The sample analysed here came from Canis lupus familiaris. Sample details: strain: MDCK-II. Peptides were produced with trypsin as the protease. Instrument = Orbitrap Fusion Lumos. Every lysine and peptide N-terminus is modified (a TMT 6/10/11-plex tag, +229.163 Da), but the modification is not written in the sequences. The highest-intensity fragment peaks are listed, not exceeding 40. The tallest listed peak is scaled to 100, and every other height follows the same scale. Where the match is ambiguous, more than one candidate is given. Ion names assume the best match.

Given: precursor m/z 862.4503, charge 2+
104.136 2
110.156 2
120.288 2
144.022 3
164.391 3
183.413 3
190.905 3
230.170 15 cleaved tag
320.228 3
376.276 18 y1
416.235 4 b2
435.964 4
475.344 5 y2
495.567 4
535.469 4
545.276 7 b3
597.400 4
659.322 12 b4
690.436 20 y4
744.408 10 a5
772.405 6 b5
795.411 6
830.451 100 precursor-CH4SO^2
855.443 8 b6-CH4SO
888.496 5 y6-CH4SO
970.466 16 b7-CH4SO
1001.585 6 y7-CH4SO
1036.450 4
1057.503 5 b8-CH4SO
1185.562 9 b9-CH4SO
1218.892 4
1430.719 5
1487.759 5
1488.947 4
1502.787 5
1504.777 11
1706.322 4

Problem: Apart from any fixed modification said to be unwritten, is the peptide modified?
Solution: Affirmative: oxidation on M6.

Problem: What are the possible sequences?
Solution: GEENLM[Oxidation]DSQVK (almost certain, 99%)

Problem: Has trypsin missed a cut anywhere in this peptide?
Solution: No, none.

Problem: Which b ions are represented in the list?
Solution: b2, b3, b4 and b5.